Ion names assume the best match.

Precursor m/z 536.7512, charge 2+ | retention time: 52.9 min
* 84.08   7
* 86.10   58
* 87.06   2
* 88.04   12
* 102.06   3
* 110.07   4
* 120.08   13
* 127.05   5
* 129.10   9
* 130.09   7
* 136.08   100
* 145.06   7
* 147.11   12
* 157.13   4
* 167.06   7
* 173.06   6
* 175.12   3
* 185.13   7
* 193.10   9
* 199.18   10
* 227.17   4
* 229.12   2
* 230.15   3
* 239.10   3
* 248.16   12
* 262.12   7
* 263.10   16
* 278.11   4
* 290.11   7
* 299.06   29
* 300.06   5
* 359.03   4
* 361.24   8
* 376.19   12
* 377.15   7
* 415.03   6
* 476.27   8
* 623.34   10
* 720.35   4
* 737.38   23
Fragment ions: 147.11 is y1, 248.16 is y2, 361.24 is y3, 476.27 is y4, 623.34 is y5, 737.38 is y6, 173.06 is b2, 129.10 is y1-H2O, 130.09 is y1-NH3, 230.15 is y2-H2O, 720.35 is y6-NH3, 88.04 is a1, 145.06 is a2, 229.12 is DL internal, 262.12 is NF internal, 263.10 is FD internal, 278.11 is YN internal, 376.19 is FDL internal, 377.15 is NFD internal, 84.08 is immonium K-NH3, 86.10 is immonium L/I, 87.06 is immonium N, 120.08 is immonium F, 136.08 is immonium Y
Rank 1: DGYNFDLTK
Probability: 99%
Alternatives: none
Bond coverage: 7 of 8
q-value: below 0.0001
Precursor neutral mass: 1071.488 Da

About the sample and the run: The sample derives from Paracoccus denitrificans PD1222. Conditions of this sample: strain: PD1222; material: cells; time: mid-exponential phase; extract: SDS lysate, tryptic peptides (SP3). Digest: trypsin. Recorded on Q Exactive.